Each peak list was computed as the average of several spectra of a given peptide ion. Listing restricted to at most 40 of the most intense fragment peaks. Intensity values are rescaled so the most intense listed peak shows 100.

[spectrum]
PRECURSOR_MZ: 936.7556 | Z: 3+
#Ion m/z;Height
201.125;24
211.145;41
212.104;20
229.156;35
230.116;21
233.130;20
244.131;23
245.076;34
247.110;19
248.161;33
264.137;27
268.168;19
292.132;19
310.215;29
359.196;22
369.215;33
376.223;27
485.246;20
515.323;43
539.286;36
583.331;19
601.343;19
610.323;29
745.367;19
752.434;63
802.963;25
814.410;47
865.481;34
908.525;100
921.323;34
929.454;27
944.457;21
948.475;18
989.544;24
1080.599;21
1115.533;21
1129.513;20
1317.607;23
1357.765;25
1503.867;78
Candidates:
1. QYPIVSIEDGLDE(+31.99)SDWDGFAYQTK [0.90]
Calculated monoisotopic mass: 2807.2450 Da; Intensity explained: 33%; Bonds covered: 10 of 23; Protein: Enolase (eno, P0A6P9); Residues: 283-306; Taxon: Escherichia coli
Fragment assignments: [(248.161, "y2"), (264.137, "a2"), (292.132, "b2"), (310.215, "PIV internal"), (359.196, "y3-NH3"), (376.223, "y3"), (485.246, "b4-NH3"), (539.286, "y4"), (583.331, "b5-H2O"), (601.343, "b5"), (610.323, "y5"), (814.410, "y7"), (929.454, "y8"), (1115.533, "y9"), (1317.607, "y11")]

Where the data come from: Source species: Escherichia coli. These are HCD spectra.